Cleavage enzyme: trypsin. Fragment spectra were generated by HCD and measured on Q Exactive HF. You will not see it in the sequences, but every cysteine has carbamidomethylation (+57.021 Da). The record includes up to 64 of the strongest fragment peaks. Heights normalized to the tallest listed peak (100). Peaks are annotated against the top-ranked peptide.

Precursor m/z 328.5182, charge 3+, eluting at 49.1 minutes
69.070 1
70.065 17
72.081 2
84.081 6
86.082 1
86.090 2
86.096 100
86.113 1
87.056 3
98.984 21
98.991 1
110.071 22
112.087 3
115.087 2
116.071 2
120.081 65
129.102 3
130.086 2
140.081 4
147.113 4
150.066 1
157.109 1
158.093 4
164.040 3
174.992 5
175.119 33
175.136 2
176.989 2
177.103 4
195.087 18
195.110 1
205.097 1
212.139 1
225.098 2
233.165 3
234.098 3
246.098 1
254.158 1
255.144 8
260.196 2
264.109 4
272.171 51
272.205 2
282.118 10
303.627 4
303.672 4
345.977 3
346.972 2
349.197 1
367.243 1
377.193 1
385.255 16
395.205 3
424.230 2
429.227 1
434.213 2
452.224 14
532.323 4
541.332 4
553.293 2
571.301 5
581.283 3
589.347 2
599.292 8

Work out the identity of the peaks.
  175.12 y1+
  272.17 y2+
  385.26 y3+
  532.32 y4+
  589.35 y5+
  195.09 b2+
  282.12 b3+
  395.21 b4+
  452.22 b5+
  599.29 b6+
  157.11 y1-H2O+
  158.09 y1-NH3+
  255.14 y2-NH3+
  367.24 y3-H2O+
  264.11 b3-H2O+
  377.19 b4-H2O+
  434.21 b5-H2O+
  581.28 b6-H2O+
  424.23 a5+
  571.30 a6+
  177.10 int. GF-CO
  205.10 int. GF
  70.07 P immonium
  86.10 L/I immonium
  110.07 H immonium
  112.09 R-NH3 immonium
  120.08 F immonium

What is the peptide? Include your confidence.
HGSLGFLPR, 99%